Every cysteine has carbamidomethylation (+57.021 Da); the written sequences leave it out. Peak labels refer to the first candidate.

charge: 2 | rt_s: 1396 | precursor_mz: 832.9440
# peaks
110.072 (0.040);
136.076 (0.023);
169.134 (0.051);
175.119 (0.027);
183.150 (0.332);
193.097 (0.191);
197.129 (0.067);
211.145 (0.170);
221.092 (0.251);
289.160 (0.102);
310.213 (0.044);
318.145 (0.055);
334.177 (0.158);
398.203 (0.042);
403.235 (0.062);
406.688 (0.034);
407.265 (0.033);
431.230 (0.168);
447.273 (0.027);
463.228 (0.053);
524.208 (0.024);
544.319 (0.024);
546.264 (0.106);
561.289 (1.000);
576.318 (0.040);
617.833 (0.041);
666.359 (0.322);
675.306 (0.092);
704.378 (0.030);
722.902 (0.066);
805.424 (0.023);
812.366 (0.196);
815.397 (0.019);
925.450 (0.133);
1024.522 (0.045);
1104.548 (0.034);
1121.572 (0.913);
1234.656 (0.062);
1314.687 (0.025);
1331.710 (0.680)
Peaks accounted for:
| m/z | ion |
|---|---|
| 175.119 | y1 +R |
| 289.160 | y2 +N |
| 546.264 | y5 +GAE |
| 675.306 | y6 +E |
| 812.366 | y7 +H |
| 406.688 | y7(2+) |
| 925.450 | y8 +L |
| 463.228 | y8(2+) |
| 1024.522 | y9 +V |
| 1121.572 | y10 +P |
| 561.289 | y10(2+) |
| 1234.656 | y11 +I |
| 617.833 | y11(2+) |
| 1331.710 | y12 +P |
| 666.359 | y12(2+) |
| 722.902 | y13(2+) +I |
| 221.092 | b2 +GY |
| 334.177 | b3 +I |
| 431.230 | b4 +P |
| 544.319 | b5 +I |
| 1104.548 | y10-NH3 |
| 1314.687 | y12-NH3 |
| 193.097 | a2 |
| 403.235 | a4 |
| 169.134 | PV-CO internal |
| 183.150 | IP-CO internal |
| 197.129 | PV internal |
| 211.145 | IP internal |
| 310.213 | IPV internal |
| 407.265 | PIPV internal |
| 447.273 | PVLH internal |
| 576.318 | PVLHE internal |
| 110.072 | Imm-H |
| 136.076 | Imm-Y |
First choice: GYIPIPVLHEGAENR, confident, 99%
Modifications: none | Elemental formula: C75H117N21O22 | Theoretical neutral mass: 1663.8682 Da | Backbone bonds with an ion: 11 of 14 | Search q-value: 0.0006 | Observed mass: 1663.873 Da | Termini: one end was not made by the enzyme

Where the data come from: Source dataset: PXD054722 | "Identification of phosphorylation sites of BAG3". Sample organism: Homo sapiens. Anti-FLAG immunoprecipitation of BAG3-FLAG, SDS-PAGE, band excision, in-gel trypsin digestion; EASY-nLC 1000 nanoLC, homemade C18 column, Q Exactive Plus DDA (top 20), phospho-S/T/Y search in Proteome Discoverer 2.4. Conditions of this sample: strain: HEK293; material: cells; genotype: BAG3-FLAG + empty Myc vector; extract: anti-FLAG immunoprecipitate, BAG3 gel band, trypsin digest. Digested with trypsin. Note that fragmentation was by HCD.